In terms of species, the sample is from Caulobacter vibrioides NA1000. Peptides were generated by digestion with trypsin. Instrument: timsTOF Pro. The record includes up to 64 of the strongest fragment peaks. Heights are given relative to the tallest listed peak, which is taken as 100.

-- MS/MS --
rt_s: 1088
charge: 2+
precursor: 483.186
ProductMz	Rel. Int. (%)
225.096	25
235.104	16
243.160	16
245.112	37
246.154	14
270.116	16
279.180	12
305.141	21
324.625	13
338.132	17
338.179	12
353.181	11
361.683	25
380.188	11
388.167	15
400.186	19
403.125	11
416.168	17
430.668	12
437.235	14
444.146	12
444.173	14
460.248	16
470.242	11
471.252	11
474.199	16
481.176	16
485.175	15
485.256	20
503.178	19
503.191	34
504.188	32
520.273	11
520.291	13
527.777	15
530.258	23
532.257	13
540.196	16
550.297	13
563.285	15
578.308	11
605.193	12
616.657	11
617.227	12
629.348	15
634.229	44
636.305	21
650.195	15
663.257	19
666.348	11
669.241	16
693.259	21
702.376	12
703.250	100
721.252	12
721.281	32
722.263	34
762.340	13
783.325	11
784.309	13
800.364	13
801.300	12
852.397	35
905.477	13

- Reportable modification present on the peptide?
  No, there is none to report.

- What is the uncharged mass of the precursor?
  Computed: 964.357 Da. Method: (m/z − 1.00728) × 2.

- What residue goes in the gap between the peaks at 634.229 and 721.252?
  A difference of 87.023 is observed; it matches serine (S), residue mass 87.032.

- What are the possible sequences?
  SHYDMSPE, very likely, 95%

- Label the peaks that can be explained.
  m/z 245.112: y2+
m/z 225.096: b2+
m/z 388.167: b3+
m/z 503.191: b4+
m/z 634.229: b5+
m/z 721.252: b6+
m/z 430.668: y7-H2O++
m/z 485.175: b4-H2O+
m/z 703.250: b6-H2O+
m/z 693.259: a6+

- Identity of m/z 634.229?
  Ion: b5+. m/z: 634.229. Corresponds to the first 5 residues (SHYDM), charge 1+.

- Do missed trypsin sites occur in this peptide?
  No site was missed.